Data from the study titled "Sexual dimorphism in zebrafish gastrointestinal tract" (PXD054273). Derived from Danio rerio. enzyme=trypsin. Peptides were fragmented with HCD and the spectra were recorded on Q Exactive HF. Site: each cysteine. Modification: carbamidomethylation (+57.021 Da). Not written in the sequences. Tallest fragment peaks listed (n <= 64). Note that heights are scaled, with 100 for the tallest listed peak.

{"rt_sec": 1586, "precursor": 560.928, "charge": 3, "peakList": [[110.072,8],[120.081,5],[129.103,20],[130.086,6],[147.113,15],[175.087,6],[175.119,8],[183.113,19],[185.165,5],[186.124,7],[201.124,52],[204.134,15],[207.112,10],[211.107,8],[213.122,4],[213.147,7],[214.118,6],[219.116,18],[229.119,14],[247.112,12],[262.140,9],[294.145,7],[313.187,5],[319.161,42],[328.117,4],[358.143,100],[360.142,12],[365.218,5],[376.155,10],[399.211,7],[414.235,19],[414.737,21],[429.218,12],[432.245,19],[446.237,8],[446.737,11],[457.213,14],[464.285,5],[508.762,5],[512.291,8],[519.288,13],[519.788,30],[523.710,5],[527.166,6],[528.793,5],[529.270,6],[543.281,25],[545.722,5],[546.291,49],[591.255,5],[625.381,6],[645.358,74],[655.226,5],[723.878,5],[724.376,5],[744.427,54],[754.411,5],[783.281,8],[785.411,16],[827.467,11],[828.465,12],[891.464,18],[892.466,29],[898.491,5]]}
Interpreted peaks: 110.072: Imm-H; 175.119: y1; 328.117: b6²⁺; 399.211: y3; 512.291: y4; 527.166: b5; 625.381: y5; 655.226: b6; 783.281: b7; 785.411: y6; 898.491: y7
Possible sequences:
- HN(deam)GGCQQICLLSHR	85%
PTMs: deamidation on N2
Molecular formula: C67H109N25O22S2
Calculated monoisotopic mass: 1679.7620 Da
Bonds covered: 8 of 13
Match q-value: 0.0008
Precursor neutral mass: 1679.762 Da
Order not shown by the fragments: H1-C5, S12-H13